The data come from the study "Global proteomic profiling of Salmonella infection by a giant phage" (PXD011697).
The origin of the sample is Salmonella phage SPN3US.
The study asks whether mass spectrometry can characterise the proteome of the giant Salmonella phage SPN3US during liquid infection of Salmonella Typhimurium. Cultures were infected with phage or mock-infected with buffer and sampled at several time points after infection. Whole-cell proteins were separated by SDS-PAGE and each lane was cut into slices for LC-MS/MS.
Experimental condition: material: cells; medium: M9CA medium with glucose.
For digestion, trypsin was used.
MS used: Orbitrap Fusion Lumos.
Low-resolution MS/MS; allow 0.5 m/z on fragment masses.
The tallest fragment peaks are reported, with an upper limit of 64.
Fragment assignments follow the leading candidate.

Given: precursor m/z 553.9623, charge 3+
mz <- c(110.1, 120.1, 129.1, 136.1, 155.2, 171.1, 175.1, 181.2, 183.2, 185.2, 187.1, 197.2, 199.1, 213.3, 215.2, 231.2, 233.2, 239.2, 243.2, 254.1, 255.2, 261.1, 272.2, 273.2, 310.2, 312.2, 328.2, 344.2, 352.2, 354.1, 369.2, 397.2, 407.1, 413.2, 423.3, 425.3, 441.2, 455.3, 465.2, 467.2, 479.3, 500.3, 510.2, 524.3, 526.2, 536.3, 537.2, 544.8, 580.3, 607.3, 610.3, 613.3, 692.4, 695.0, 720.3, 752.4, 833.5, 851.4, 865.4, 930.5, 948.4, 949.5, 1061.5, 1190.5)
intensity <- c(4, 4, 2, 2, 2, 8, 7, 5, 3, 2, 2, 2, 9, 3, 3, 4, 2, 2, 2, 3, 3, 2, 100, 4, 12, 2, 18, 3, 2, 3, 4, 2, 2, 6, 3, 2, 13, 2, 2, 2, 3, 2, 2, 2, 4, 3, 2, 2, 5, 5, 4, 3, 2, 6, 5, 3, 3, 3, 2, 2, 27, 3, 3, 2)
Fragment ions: 175.1 [y1], 272.2 [y2], 500.3 [y4], 613.3 [y5], 851.4 [y7], 610.3 [y11++], 199.1 [b2], 328.2 [b3], 441.2 [b4], 695.0 [b13++], 255.2 [y2-NH3], 369.2 [y3-H2O], 833.5 [y7-H2O], 948.4 [y8-H2O], 181.2 [b2-H2O], 310.2 [b3-H2O], 423.3 [b4-H2O], 171.1 [a2], 413.2 [a4], 110.1 [Imm-H]
Proposed sequence: PTELPGVDTHILDPR (99%)
Mods: none; Molecular formula: C73H118N20O24; Error: +1.4 ppm; Intensity explained: 67%; Bond coverage: 8 of 14; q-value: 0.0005